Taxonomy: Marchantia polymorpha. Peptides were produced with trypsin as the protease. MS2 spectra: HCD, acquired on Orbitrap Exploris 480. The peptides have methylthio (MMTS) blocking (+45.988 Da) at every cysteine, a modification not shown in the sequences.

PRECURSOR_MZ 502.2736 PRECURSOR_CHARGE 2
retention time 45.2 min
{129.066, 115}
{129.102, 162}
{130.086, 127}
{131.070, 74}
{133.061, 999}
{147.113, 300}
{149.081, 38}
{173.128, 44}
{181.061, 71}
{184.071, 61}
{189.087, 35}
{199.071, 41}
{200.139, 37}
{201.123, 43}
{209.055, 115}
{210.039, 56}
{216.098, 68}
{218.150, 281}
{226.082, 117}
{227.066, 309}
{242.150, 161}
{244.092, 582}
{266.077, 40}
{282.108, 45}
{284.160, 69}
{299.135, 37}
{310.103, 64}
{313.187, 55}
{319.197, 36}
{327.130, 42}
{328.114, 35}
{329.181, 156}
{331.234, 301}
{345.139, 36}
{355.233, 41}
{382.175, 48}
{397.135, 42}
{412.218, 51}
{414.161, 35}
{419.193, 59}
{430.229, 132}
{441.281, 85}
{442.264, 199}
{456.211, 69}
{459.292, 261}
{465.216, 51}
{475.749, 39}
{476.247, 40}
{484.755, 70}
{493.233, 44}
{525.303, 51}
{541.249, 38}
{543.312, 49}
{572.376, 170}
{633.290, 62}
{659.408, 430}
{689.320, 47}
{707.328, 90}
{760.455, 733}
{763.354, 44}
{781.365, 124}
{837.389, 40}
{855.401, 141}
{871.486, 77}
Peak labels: 147.113 = y1 | 218.150 = y2 | 331.234 = y3 | 459.292 = y4 | 572.376 = y5 | 659.408 = y6 | 760.455 = y7 | 244.092 = b2 | 345.139 = b3 | 129.102 = y1-H2O | 130.086 = y1-NH3 | 200.139 = y2-H2O | 201.123 = y2-NH3 | 441.281 = y4-H2O | 442.264 = y4-NH3 | 871.486 = y8-NH3 | 226.082 = b2-H2O | 227.066 = b2-NH3 | 327.130 = b3-H2O | 328.114 = b3-NH3 | 414.161 = b4-H2O | 216.098 = a2 | 189.087 = int TS | 242.150 = int IQ | 313.187 = int QLA | 329.181 = int SIQ | 355.233 = int IQL | 430.229 = int QTSI
Proposed sequence: DQTSIQLAK, probability 0.99
Mods: none
Monoisotopic mass: 1002.5346 Da
Mass error: -1.9 ppm
Explained intensity: 62%
Cleavages seen: 7 of 8
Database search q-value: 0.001
Neutral mass: 1002.533 Da
Residues whose order the peaks leave open: D1-Q2